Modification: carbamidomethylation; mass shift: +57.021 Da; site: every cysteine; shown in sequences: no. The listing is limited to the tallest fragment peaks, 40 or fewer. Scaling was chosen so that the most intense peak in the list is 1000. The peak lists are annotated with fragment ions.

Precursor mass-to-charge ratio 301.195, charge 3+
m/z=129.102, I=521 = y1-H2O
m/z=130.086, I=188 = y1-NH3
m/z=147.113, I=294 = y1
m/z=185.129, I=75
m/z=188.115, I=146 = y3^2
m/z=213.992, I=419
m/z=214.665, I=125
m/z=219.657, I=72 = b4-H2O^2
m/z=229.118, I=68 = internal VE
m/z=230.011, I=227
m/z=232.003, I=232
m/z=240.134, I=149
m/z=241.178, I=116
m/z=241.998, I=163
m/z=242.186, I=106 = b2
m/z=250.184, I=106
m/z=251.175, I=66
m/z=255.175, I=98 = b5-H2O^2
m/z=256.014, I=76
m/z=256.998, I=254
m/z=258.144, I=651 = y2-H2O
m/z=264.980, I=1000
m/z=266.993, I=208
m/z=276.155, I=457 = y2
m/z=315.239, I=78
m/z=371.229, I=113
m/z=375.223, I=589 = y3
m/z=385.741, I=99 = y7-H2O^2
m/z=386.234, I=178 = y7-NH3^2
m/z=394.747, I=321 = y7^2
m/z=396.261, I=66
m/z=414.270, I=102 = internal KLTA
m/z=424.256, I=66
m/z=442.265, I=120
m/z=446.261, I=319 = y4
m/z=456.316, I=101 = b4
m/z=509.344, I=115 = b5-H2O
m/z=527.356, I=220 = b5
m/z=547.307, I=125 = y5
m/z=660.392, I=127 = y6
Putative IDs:
- LKLTAVEK: confident
Mods: none
Molecular formula: C41H76N10O12
Cleavages seen: 7 of 7
Source protein: Liprin-beta-1 (PPFIBP1, Q86W92)
Organism: Homo sapiens
Observed mass: 900.563 Da

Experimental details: In terms of species, the sample is from Homo sapiens. The proteins were cleaved with trypsin. The fragmentation method was HCD.